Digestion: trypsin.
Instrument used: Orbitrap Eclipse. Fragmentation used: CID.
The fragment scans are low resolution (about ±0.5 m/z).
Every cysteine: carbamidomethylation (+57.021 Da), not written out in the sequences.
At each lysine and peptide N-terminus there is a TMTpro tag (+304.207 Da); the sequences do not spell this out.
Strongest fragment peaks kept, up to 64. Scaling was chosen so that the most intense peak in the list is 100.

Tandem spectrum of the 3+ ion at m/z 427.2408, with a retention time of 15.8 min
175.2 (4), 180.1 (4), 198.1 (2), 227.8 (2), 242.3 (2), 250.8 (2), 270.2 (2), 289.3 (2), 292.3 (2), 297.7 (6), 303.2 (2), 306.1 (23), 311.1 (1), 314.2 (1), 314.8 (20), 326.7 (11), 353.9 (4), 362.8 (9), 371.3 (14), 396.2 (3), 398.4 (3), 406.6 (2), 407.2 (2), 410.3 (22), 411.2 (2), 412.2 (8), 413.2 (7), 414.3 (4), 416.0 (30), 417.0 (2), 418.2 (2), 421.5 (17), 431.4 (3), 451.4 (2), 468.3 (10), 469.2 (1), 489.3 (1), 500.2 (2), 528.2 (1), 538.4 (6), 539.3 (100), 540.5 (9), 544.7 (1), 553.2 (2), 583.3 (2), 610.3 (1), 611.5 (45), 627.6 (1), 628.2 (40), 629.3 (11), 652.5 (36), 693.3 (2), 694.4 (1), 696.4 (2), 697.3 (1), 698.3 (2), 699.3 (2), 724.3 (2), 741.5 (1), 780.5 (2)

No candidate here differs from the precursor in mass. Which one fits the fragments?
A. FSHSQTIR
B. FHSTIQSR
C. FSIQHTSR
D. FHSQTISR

C
Matched fragment ions of the b and y series: 6 for A, 3 for B, 13 for C and 3 for D.

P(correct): 0.99
Peaks accounted for: 175.2 is y1, 306.1 is y5-H2O^2 or y5-NH3^2, 314.8 is y5^2, 326.7 is b3^2, 371.3 is y6^2, 421.5 is precursor-H2O^3, 500.2 is y4, 539.3 is b2, 540.5 is b2+i, 553.2 is b7^2, 628.2 is y5, 629.3 is y5+i, 652.5 is b3